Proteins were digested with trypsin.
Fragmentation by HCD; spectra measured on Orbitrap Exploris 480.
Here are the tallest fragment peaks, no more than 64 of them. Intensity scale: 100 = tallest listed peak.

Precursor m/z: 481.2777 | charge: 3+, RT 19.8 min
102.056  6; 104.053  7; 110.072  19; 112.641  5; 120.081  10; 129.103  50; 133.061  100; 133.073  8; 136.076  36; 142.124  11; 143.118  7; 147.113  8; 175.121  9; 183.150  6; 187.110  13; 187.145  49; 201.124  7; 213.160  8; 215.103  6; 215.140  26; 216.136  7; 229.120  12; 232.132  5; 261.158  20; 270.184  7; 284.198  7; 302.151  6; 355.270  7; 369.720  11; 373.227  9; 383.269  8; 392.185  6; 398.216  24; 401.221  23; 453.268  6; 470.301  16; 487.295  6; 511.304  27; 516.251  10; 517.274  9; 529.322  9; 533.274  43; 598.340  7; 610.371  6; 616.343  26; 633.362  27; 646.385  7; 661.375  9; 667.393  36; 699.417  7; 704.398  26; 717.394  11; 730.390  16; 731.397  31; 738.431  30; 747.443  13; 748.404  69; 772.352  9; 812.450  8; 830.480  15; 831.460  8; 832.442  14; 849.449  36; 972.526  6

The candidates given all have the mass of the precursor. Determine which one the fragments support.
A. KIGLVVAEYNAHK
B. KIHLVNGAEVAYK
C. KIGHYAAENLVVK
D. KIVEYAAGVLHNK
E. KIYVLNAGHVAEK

The answer is D.

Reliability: confident
Assignments:
* 147.113 = y1
* 261.158 = y2
* 398.216 = y3
* 511.304 = y4
* 610.371 = y5
* 667.393 = y6
* 738.431 = y7
* 369.720 = y7++
* 972.526 = y9
* 470.301 = b4
* 633.362 = b5
* 704.398 = b6
* 129.103 = y1-H2O
* 453.268 = b4-NH3
* 616.343 = b5-NH3
* 270.184 = int. GVL
* 392.185 = int. VEY
* 102.056 = E immonium
* 110.072 = H immonium
* 136.076 = Y immonium